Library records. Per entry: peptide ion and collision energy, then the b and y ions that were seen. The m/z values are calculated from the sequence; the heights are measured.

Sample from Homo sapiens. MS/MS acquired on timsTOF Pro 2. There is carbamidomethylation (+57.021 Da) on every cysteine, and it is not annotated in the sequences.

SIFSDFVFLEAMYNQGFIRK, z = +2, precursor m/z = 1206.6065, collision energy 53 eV
[348.192, 1000] "b3"
[550.251, 204] "b5"
[563.366, 796] "y4"
[620.388, 185] "y5"
[697.319, 871] "b6"
[796.388, 444] "b7"
[943.456, 370] "b8"
[1025.553, 185] "y8"
[1056.540, 833] "b9"
[1156.593, 944] "y9"
[1256.620, 204] "b11"
[1356.673, 370] "y11"
[1469.757, 537] "y12"

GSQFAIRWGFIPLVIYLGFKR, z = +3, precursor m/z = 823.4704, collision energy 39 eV
[273.119, 398] "b3"
[303.214, 313] "y2"
[392.229, 322] "y6²⁺"
[448.771, 424] "y7²⁺"
[450.282, 441] "y3"
[491.225, 195] "b5"
[498.305, 263] "y8²⁺"
[502.259, 661] "b9²⁺"
[507.304, 1000] "y4"
[575.793, 195] "b10²⁺"
[603.374, 203] "y10²⁺"
[604.309, 186] "b6"
[620.388, 525] "y5"
[632.335, 322] "b11²⁺"
[680.862, 458] "b12²⁺"
[737.404, 246] "b13²⁺"
[760.410, 424] "b7"
[783.451, 195] "y6"
[786.938, 483] "b14²⁺"
[896.535, 585] "y7"
[989.593, 93] "y16²⁺"
[995.604, 568] "y8"
[1003.511, 212] "b9"
[1025.112, 347] "y17²⁺"
[1098.646, 398] "y18²⁺"
[1108.688, 169] "y9"
[1150.579, 339] "b10"
[1162.675, 246] "y19²⁺"
[1205.740, 585] "y10"
[1263.663, 466] "b11"
[1473.800, 93] "b13"
[1572.869, 313] "b14"

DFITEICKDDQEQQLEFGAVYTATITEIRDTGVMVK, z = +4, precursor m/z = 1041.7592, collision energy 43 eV
[263.103, 702] "b2"
[376.187, 373] "b3"
[477.234, 149] "b4"
[606.277, 448] "b5"
[634.359, 1000] "y6"
[683.303, 582] "b11²⁺"
[719.361, 478] "b6"
[747.824, 985] "b12²⁺"
[817.943, 433] "y15²⁺"
[875.883, 299] "b14²⁺"
[879.392, 149] "b7"
[899.474, 761] "y16²⁺"
[932.425, 731] "b15²⁺"
[949.009, 358] "y17²⁺"
[1013.038, 552] "y19²⁺"
[1086.572, 328] "y20²⁺"
[1134.510, 552] "b19²⁺"
[1151.093, 731] "y21²⁺"
[1207.635, 985] "y22²⁺"
[1265.576, 313] "b21²⁺"
[1271.665, 433] "y23²⁺"
[1494.642, 627] "b12"
[1622.700, 149] "b13"

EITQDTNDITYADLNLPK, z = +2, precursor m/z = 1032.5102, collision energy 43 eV
[243.134, 473] "b2"
[244.166, 418] "y2"
[344.182, 1000] "b3"
[357.250, 491] "y3"
[471.293, 545] "y4"
[472.240, 182] "b4"
[584.377, 509] "y5"
[587.267, 636] "b5"
[688.315, 600] "b6"
[699.404, 200] "y6"
[770.441, 891] "y7"
[917.385, 764] "b8"
[933.504, 255] "y8"
[1030.469, 200] "b9"
[1034.552, 200] "y9"
[1131.516, 182] "b10"
[1147.636, 473] "y10"
[1262.663, 727] "y11"
[1376.706, 800] "y12"
[1477.753, 455] "y13"
[1592.780, 600] "y14"

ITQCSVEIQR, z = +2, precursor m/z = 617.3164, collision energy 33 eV
[215.139, 644] "b2"
[303.178, 261] "y2"
[343.198, 209] "b3"
[416.262, 739] "y3"
[503.228, 200] "b4"
[545.304, 957] "y4"
[644.373, 365] "y5"
[731.405, 774] "y6"
[891.435, 1000] "y7"
[1019.494, 174] "y8"
[1120.542, 461] "y9"